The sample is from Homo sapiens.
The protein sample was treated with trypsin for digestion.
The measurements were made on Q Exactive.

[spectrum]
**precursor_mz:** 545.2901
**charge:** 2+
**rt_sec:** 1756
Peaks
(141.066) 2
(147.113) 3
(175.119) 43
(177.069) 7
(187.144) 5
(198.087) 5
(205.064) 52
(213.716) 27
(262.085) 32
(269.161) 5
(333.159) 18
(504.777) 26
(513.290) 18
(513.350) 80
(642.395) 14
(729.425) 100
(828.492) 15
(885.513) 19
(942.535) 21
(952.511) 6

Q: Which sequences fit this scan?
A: M[Oxidation]GGVSEPLKR (99%)

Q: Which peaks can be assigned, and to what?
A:
b2-CH4SO 141.07
y1 175.12
a2 177.07
b3-CH4SO 198.09
b2 205.06
b3 262.09
parent-CH4SO++ 513.29
y4 513.35
y5 642.40
y6 729.43
y7 828.49
y8 885.51
y9 942.54

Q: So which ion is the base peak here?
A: Identity of m/z 729.425: y6 - the last 6 residues (SEPLKR), charge 1+.